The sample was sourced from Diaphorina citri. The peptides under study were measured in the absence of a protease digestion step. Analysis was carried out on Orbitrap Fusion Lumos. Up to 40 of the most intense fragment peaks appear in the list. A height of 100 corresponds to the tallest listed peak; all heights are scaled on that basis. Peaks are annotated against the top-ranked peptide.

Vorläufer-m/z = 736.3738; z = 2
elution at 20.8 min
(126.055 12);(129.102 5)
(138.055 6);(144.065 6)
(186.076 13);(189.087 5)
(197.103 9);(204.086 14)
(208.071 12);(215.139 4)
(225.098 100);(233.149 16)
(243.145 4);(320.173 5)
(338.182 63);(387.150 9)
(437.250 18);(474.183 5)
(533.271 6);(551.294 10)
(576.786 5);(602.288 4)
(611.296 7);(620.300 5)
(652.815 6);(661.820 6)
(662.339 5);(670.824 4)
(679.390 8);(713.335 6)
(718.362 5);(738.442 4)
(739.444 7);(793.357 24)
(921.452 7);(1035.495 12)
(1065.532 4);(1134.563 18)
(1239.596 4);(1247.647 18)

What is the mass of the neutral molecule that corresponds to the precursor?
1470.733 Da = 2 × (m/z − 1.00728).

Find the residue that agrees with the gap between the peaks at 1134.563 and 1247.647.
For a gap of 113.084, the match is leucine or isoleucine (L/I), with residue mass 113.084.

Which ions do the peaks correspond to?
| m/z | ion |
|---|---|
| 233.15 | y2 |
| 793.36 | y8 |
| 921.45 | y9 |
| 1035.50 | y10 |
| 1134.56 | y11 |
| 1247.65 | y12 |
| 225.10 | b2 |
| 338.18 | b3 |
| 437.25 | b4 |
| 551.29 | b5 |
| 679.39 | b6 |
| 1065.53 | b10 |
| 533.27 | b10^2 |
| 576.79 | b11^2 |
| 1239.60 | b12 |
| 620.30 | b12^2 |
| 670.82 | b13^2 |
| 215.14 | y2-18 |
| 320.17 | b3-18 |
| 611.30 | b12-18^2 |
| 661.82 | b13-18^2 |
| 197.10 | a2 |
| 189.09 | int(ST) |
| 243.15 | int(NK) |
| 387.15 | int(PSSD) |
| 474.18 | int(PSSDS) |

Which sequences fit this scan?
- SHLVNKPSSDSSTL - 99%

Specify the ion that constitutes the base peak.
What appears at m/z 225.098 is b2, namely the first 2 residues (SH), charge 1+.

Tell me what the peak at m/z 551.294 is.
m/z 551.294 is labelled b5, which refers to the first 5 residues (SHLVN), charge 1+.